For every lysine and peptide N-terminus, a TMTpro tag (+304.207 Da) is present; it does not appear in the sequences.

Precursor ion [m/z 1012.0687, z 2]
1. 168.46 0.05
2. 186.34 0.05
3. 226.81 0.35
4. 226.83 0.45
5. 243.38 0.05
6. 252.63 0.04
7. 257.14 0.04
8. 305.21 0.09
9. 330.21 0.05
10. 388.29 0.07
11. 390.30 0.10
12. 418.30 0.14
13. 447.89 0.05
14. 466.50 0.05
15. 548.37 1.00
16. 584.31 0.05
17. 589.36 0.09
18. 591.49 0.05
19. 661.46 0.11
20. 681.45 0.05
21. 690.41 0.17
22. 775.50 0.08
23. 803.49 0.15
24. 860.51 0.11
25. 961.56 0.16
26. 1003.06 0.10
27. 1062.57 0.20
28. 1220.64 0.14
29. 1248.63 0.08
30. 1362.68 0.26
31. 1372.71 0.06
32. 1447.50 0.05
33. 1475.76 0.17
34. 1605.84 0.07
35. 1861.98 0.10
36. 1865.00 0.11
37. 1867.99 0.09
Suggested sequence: LGNTLGSDGENLPK
Probability: 99%
Modified residues: only the fixed ones | Formula: C75[13C]14H149N19[15N]4O29 | Calculated mass: 2022.1243 Da | Explained intensity: 64% | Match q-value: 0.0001 | Precursor neutral mass: 2022.123 Da
Fragment ions:
  548.37 y2
  661.46 y3
  775.50 y4
  961.56 y6
  1220.64 y9
  1605.84 y13
  418.30 b1
  589.36 b3
  690.41 b4
  803.49 b5
  860.51 b6
  1062.57 b8
  1248.63 b10
  1362.68 b11
  1475.76 b12
  390.30 a1
  1003.06 precursor-H2O^2
  305.21 whole tag

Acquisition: Proteolytic enzyme: trypsin. Recorded on Orbitrap Fusion Lumos.